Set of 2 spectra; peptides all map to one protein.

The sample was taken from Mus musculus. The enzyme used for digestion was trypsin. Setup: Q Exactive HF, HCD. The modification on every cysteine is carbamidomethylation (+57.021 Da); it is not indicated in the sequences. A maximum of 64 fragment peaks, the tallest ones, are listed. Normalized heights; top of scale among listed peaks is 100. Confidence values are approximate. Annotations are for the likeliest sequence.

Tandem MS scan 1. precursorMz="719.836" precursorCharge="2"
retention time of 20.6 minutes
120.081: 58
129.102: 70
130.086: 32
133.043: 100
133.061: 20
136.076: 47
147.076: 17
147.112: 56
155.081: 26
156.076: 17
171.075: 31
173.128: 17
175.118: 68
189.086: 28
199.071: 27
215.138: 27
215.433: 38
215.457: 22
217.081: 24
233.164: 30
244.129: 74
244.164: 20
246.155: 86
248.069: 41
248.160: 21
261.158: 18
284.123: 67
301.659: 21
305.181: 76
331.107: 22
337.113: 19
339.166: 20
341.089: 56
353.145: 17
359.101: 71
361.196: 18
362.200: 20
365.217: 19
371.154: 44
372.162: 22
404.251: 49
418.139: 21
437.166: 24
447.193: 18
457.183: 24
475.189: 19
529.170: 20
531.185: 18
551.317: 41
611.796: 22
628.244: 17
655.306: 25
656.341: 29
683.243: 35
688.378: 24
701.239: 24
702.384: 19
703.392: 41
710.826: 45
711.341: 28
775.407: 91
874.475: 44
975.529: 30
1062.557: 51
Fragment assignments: imm. C(cam) 133.043; y7 775.407; y3 305.181; b3-H2O 359.101; y1-H2O 129.102; imm. F 120.081; y1 147.112; y10 1062.557; y4 404.251; precursor-H2O 2+ 710.826; y8 874.475; y5 551.317; y1-NH3 130.086; y9 975.529; a2 189.086; b2-H2O 199.071; y12 2+ 655.306; y6 688.378; b2 217.081; y11 2+ 611.796; int(SHF) 372.162; y2 248.160
Possible sequences: {"ESCSTVSHFVGTK": 0.99}

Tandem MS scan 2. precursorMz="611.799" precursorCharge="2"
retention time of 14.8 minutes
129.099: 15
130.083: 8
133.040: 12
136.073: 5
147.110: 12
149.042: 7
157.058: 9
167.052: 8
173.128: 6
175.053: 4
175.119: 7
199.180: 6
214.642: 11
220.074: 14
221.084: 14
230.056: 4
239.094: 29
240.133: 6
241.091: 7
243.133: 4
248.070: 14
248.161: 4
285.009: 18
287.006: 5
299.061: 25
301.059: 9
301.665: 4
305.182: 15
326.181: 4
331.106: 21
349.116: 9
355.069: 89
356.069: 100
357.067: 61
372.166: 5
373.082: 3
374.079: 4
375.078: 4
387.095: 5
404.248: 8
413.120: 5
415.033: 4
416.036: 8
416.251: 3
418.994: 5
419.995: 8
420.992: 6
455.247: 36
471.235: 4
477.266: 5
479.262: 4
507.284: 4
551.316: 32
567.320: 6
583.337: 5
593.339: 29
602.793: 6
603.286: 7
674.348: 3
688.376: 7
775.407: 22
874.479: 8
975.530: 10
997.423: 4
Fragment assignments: y5 551.316; y7 775.407; b3-H2O 331.106; y3 305.182; a2 220.074; b2 248.070; y9 975.530; b3 349.116; y8 874.479; y4 404.248; y6 688.376; precursor-NH3 2+ 603.286; precursor-H2O 2+ 602.793; int(SHF) 372.166; int(VSHF) 471.235; b2-H2O 230.056; y2 248.161; y9-H2O 2+ 479.262
Possible sequences: {"CSTVSHFVGTK": 0.99}

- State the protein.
  Prostate and testis expressed protein 4 (Pate4, Q09098).

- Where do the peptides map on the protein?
  ESCSTVSHFVGTK (50-62), CSTVSHFVGTK (52-62).

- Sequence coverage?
  13 out of 99 residues (13%).